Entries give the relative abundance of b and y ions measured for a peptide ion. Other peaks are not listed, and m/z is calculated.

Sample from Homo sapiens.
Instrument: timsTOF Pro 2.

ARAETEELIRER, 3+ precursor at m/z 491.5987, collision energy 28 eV
287.177(60) (y4²⁺)
299.183(30) (b3)
304.162(35) (y2)
343.719(47) (y5²⁺)
408.240(55) (y6²⁺)
428.225(37) (b4)
523.285(28) (y8²⁺)
529.273(29) (b5)
573.347(20) (y4)
585.317(32) (b10²⁺)
587.807(52) (y9²⁺)
623.325(72) (y10²⁺)
649.839(100) (b11²⁺)
658.315(38) (b6)
686.431(25) (y5)
787.358(36) (b7)
815.473(22) (y6)
900.442(23) (b8)

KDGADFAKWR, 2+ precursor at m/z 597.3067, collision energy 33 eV
487.215(100) (b5)
489.293(64) (y3)
560.330(59) (y4)
634.283(58) (b6)
707.399(71) (y5)
822.426(39) (y6)
950.484(80) (y8)
1065.511(89) (y9)

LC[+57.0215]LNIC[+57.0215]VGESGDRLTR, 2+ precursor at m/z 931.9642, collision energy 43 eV
545.352(100) (y4)
614.333(80) (b5)
717.400(79) (y6)
804.432(62) (y7)
873.432(52) (b7)
933.475(92) (y8)
1587.762(10) (b14)

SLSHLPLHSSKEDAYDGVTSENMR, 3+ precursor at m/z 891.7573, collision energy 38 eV
288.155(35) (b3)
425.214(28) (b4)
538.298(40) (b5)
716.365(72) (b13²⁺)
737.325(38) (y6)
748.435(69) (b7)
833.415(50) (b15²⁺)
836.393(28) (y7)
851.373(36) (y15²⁺)
890.929(35) (b16²⁺)
893.415(100) (y8)
1008.441(44) (y9)
1063.013(35) (b20²⁺)
1068.487(50) (y19²⁺)
1125.029(40) (y20²⁺)
1171.505(6) (y10)
1242.542(27) (y11)
1357.569(55) (y12)
1486.611(35) (y13)

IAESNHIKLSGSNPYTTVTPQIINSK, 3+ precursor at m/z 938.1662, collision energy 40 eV
652.305(37) (b6)
724.878(54) (b14²⁺)
731.401(85) (y13²⁺)
765.389(53) (b7)
799.467(48) (y7)
806.410(100) (b15²⁺)
900.515(76) (y8)
907.458(79) (b17²⁺)
956.992(43) (b18²⁺)
1007.516(66) (b19²⁺)
1081.097(74) (y20²⁺)
1100.631(67) (y10)
1201.679(29) (y11)
1364.742(38) (y12)

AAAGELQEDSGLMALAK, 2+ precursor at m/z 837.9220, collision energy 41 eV
214.119(50) (b3)
218.150(50) (y2)
271.140(100) (b4)
331.234(36) (y3)
400.183(65) (b5)
402.271(52) (y4)
513.267(94) (b6)
533.312(34) (y5)
641.325(38) (b7)
646.396(25) (y6)
703.417(35) (y7)
770.368(40) (b8)
790.449(78) (y8)
885.395(28) (b9)
905.476(39) (y9)
972.427(31) (b10)
1029.448(30) (b11)
1034.519(78) (y10)
1142.532(14) (b12)
1162.577(56) (y11)
1273.573(5) (b13)
1275.661(41) (y12)
1344.610(20) (b14)
1404.704(30) (y13)
1457.694(13) (b15)
1461.725(29) (y14)
1528.731(31) (b16)
1532.762(5) (y15)